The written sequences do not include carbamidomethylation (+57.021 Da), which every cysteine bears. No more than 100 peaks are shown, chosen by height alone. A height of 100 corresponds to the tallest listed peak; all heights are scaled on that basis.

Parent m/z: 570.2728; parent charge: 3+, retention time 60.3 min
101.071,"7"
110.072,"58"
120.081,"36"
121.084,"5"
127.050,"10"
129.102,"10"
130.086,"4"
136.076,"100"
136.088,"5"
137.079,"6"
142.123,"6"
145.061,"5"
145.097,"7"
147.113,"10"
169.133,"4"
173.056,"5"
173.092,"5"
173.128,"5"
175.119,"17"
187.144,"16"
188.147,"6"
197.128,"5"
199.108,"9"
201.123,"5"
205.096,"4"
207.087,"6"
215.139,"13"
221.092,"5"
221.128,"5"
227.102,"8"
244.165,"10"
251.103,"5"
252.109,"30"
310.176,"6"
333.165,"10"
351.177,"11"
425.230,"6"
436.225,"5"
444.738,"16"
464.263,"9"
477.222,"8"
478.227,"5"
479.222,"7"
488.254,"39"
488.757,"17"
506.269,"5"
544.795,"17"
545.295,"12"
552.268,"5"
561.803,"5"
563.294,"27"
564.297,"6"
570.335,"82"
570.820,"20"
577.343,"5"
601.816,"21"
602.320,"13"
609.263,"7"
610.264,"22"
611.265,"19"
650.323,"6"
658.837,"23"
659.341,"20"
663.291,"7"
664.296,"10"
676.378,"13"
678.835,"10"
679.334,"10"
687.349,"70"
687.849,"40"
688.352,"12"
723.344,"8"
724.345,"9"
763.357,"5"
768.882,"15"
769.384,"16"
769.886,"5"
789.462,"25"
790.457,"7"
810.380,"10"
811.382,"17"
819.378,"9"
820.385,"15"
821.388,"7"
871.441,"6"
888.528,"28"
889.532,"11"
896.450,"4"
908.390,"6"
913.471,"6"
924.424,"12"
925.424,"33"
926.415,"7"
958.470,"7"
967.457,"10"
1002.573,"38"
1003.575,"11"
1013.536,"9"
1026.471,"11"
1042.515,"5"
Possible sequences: {"GDYGNNISPERPSFR": "99%"}
Mods: none; Formula: C73H109N23O25; Monoisotopic mass: 1707.7965 Da; Precursor error: +0.0 ppm; Cleavages seen: 9 of 14; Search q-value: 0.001; Order not shown by the fragments: G1-D2, P9-R11, P12-F14
What each peak is: 120.08 -> imm. F | 121.08 -> imm. F iso1 | 136.08 -> imm. Y | 137.08 -> imm. Y iso1 | 145.06 -> a2+ | 173.06 -> b2+ | 175.12 -> y1+ | 436.23 -> y7-NH3++ | 444.74 -> y7++ | 488.25 -> y8++ | 488.76 -> y8++ iso1 | 506.27 -> y4+ | 544.80 -> y9++ | 545.30 -> y9++ iso1 | 601.82 -> y10++ | 602.32 -> y10++ iso1 | 650.32 -> y11-NH3++ | 658.84 -> y11++ | 659.34 -> y11++ iso1 | 678.84 -> y12-NH3++ | 679.33 -> y12-NH3++ iso1 | 687.35 -> y12++ | 687.85 -> y12++ iso1 | 688.35 -> y12++ iso2 | 768.88 -> y13++ | 769.38 -> y13++ iso1 | 769.89 -> y13++ iso2 | 871.44 -> y7-NH3+ | 958.47 -> y8-NH3+

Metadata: The proteins had been digested by trypsin. Fragmented using HCD.